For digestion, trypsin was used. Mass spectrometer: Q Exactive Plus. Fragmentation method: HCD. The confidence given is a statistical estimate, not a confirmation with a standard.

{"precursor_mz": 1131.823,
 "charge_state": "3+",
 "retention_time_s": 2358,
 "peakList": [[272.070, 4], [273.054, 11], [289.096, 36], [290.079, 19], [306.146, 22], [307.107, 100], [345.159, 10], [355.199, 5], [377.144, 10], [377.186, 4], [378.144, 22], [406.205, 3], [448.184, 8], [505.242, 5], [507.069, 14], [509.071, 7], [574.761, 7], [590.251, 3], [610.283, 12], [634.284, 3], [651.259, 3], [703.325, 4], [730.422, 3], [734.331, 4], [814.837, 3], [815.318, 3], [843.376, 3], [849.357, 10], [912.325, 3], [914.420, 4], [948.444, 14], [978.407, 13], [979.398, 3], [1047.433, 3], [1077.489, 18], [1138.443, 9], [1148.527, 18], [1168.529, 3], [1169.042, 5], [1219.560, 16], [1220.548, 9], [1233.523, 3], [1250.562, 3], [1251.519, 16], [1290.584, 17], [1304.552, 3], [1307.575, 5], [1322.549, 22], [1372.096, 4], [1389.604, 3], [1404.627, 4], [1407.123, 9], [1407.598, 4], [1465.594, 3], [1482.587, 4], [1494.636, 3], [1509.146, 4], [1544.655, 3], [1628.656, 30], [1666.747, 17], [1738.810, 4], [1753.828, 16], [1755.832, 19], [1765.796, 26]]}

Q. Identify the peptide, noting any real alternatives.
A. AAYAGAEDKAEAAAGGFDVPEKTDYDEC[Carbamidomethyl]LAC[Carbamidomethyl]Q (confidence 99%)

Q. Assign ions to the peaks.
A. 289.096 is y2-H2O, 290.079 is y2-NH3, 306.146 is b3, 307.107 is y2, 345.159 is int(C[Carbamidomethyl]LA), 355.199 is int(PEK), 377.144 is int(GGFD), 377.186 is b4, 378.144 is y3, 505.242 is b6, 574.761 is b12^2, 610.283 is b13^2, 634.284 is b7, 651.259 is y5, 734.331 is int(PEKTDY), 814.837 is y13^2, 948.444 is b10, 1077.489 is b11, 1148.527 is b12, 1168.529 is b24^2, 1219.560 is b13, 1290.584 is b14, 1307.575 is b26^2, 1372.096 is b27^2, 1404.627 is b16, 1509.146 is y28^2, 1544.655 is y29^2, 1628.656 is y13, 1666.747 is b18, 1765.796 is b19

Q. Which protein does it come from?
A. Ribonucleoside-diphosphate reductase (CCNA_03607, A0A0H3CC10), residues 596 to 627.

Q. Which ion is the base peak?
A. The peak at m/z 307.107 is assigned to y2, which represents the last 2 residues (CQ), charge 1+.

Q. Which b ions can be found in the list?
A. b3, b4, b6, b7, b10, b11, b12, b13, b14, b16, b18, b19, b24, b26 and b27.